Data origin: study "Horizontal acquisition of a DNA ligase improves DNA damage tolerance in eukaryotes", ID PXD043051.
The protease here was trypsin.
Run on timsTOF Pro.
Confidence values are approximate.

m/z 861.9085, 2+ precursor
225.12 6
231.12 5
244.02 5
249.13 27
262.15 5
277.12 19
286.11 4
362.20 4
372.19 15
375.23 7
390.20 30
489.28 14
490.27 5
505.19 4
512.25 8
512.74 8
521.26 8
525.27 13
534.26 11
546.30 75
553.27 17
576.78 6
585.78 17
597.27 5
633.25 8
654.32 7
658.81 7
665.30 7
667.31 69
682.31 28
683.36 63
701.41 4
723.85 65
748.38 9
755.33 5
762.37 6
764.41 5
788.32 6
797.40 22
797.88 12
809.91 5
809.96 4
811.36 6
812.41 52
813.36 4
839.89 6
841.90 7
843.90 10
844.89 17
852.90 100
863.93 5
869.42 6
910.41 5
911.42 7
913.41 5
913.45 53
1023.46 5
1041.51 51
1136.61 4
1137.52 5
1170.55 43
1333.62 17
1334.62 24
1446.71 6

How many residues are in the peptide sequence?
It contains 14 residues.

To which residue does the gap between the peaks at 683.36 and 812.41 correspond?
The residue matching the gap of 129.05 is glutamate (E), residue mass 129.04.

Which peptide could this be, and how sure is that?
EFLYEQTEHGNISR (99%)

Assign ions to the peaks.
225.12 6 ?
231.12 5 ?
244.02 5 ?
249.13 27 a2
262.15 5 y2
277.12 19 b2
286.11 4 ?
362.20 4 a3
372.19 15 b3-H2O
375.23 7 y3
390.20 30 b3
489.28 14 y4
490.27 5 ?
505.19 4 ?
512.25 8 y9-H2O++
512.74 8 y9-NH3++
521.26 8 y9++
525.27 13 a4
534.26 11 LYEQ internal
546.30 75 y5
553.27 17 b4
576.78 6 y10-H2O++
585.78 17 y10++
597.27 5 ?
633.25 8 ?
654.32 7 ?
658.81 7 y11-NH3++
665.30 7 ?
667.31 69 y11++
682.31 28 b5
683.36 63 y6
701.41 4 ?
723.85 65 y12++
748.38 9 ?
755.33 5 ?
762.37 6 ?
764.41 5 ?
788.32 6 ?
797.40 22 y13++
797.88 12 ?
809.91 5 ?
809.96 4 ?
811.36 6 ?
812.41 52 y7
813.36 4 ?
839.89 6 ?
841.90 7 ?
843.90 10 ?
844.89 17 ?
852.90 100 prec-H2O++
863.93 5 ?
869.42 6 ?
910.41 5 ?
911.42 7 b7
913.41 5 ?
913.45 53 y8
1023.46 5 ?
1041.51 51 y9
1136.61 4 ?
1137.52 5 ?
1170.55 43 y10
1333.62 17 y11
1334.62 24 y11 isotope
1446.71 6 y12